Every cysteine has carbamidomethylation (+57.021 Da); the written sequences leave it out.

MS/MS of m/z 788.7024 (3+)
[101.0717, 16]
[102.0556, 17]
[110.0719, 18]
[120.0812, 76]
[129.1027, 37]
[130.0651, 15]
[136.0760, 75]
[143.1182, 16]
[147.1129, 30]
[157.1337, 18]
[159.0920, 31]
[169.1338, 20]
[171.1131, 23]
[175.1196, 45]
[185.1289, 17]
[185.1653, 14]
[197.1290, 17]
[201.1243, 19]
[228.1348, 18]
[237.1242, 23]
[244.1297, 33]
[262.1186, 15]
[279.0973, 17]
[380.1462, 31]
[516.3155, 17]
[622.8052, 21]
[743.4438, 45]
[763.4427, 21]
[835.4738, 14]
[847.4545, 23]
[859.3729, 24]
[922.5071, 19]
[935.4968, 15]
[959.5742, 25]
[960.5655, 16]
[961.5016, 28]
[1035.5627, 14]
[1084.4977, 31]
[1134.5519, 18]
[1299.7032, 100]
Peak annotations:
y1	175.12
y4	516.32
y6	743.44
b2	262.12
immonium E	102.06
immonium H	110.07
immonium F	120.08
immonium W	159.09
Putative peptide: FNWM(+15.99)GHDGTESETLNLDLLR
Certainty: 0.60
Close rivals: -
Measured neutral mass: 2363.085 Da

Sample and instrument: Sample origin: Trypanosoma brucei. Experimental condition: material: cells; time: bloodstream form. Digestion protease: trypsin. Which instrument? Q Exactive. Fragment peaks have been charge-reduced to 1+ wherever their charge could be determined.